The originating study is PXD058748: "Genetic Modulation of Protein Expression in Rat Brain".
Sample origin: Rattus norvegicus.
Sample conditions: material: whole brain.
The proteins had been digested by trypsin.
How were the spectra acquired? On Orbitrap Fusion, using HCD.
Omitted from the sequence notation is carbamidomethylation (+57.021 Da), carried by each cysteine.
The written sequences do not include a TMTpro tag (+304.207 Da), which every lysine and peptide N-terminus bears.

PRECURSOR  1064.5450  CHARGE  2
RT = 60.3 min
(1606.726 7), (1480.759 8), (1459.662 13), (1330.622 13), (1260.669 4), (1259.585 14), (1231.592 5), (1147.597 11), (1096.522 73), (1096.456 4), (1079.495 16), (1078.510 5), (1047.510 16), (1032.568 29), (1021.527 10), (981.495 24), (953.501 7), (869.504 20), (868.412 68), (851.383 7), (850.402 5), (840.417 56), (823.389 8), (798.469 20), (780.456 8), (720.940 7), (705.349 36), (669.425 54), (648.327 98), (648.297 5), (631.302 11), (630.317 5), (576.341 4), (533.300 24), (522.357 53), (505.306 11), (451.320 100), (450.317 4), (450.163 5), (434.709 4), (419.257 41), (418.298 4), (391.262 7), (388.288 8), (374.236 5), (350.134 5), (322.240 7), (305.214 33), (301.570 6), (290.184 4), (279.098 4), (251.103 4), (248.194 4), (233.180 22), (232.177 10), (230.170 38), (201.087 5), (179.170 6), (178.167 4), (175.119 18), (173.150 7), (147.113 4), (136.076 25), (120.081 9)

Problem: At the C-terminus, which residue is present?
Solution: Lysine, symbol K.

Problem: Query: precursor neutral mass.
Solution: Result 2127.075 Da; calc: (m/z − 1.00728) × 2.

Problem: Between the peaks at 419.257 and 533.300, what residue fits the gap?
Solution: Gap: 114.043 | Match: asparagine (N) | Residue mass: 114.043

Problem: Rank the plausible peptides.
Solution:
* NNDGYIDYAEFAK (secure, 99%)

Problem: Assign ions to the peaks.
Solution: 120.081 is imm F | 136.076 is imm Y | 201.087 is internal AE | 251.103 is internal DY-28 | 279.098 is internal DY | 305.214 is intact tag | 350.134 is internal DYA | 391.262 is a(1) | 419.257 is b(1) | 450.163 is internal NDGY | 451.320 is y(1) | 505.306 is a(2) | 522.357 is y(2) | 533.300 is b(2) | 630.317 is b(3)-18 | 631.302 is b(3)-17 | 648.327 is b(3) | 669.425 is y(3) | 705.349 is b(4) | 780.456 is y(4)-18 | 798.469 is y(4) | 840.417 is a(5) | 850.402 is b(5)-18 | 851.383 is b(5)-17 | 868.412 is b(5) | 869.504 is y(5) | 953.501 is a(6) | 981.495 is b(6) | 1032.568 is y(6) | 1078.510 is b(7)-18 | 1079.495 is b(7)-17 | 1096.522 is b(7) | 1147.597 is y(7) | 1231.592 is a(8) | 1259.585 is b(8) | 1260.669 is y(8) | 1330.622 is b(9) | 1459.662 is b(10) | 1480.759 is y(10) | 1606.726 is b(11)

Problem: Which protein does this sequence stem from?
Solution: Multiple coagulation factor deficiency protein 2 homolog (Mcfd2, Q8K5B3), residues 130 to 142.